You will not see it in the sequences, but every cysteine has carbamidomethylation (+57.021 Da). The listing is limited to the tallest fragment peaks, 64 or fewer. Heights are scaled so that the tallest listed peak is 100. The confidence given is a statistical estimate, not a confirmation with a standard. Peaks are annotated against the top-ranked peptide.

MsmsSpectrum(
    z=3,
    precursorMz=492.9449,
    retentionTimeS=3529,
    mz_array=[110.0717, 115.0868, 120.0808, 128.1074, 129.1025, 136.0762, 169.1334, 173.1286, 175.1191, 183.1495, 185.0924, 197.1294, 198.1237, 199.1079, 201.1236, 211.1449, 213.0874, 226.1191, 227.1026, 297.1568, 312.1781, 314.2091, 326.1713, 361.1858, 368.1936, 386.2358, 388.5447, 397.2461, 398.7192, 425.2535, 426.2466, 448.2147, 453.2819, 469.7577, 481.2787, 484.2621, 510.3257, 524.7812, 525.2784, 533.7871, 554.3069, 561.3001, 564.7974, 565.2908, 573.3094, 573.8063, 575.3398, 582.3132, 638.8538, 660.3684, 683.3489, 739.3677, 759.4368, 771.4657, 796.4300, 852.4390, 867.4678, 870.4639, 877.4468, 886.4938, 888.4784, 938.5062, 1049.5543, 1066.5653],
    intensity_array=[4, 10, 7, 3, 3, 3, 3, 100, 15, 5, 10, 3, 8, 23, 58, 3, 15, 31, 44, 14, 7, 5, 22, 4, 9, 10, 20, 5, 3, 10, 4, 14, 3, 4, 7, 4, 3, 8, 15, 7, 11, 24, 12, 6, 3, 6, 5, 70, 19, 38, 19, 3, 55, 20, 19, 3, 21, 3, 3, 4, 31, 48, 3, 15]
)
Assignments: Imm-H (110.07) | a2 (173.13) | y1 (175.12) | LP-CO internal (183.15) | PQ-CO internal (198.12) | b2 (201.12) | LP internal (211.14) | PQ internal (226.12) | PQA internal (297.16) | y2 (312.18) | b3 (314.21) | PQAA internal (368.19) | y10^3+ (388.54) | y6^2+ (398.72) | y8^2+ (469.76) | PQAAL internal (481.28) | y9-H2O^2+ (524.78) | y9-NH3^2+ (525.28) | y9^2+ (533.79) | y4 (554.31) | y10-H2O^2+ (573.31) | y10^2+ (582.31) | y11^2+ (638.85) | y5 (683.35) | y6 (796.43) | y7 (867.47) | y8 (938.51) | y9 (1066.57)
Putative IDs:
- SILPQAALEEIHR - 0.99
PTMs: none; Molecular formula: C65H109N19O20; Error: +2.2 ppm; Source protein: Short-chain dehydrogenase/reductase 3 (Dhrs3, O88876); Location: 275-287; Protein's organism: Mus musculus

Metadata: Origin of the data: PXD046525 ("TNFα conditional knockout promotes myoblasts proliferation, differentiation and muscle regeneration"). The specimen is from Mus musculus. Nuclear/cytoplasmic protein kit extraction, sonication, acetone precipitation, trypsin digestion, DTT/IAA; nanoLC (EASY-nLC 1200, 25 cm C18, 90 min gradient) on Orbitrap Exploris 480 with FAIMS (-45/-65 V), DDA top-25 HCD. Recorded for this sample: material: primary myoblasts; genotype: floxed control (Tnf flox); time: 2 days differentiation; extract: cytoplasmic protein fraction. The proteins underwent trypsin digestion. Run on Orbitrap Exploris 480, fragmented with HCD.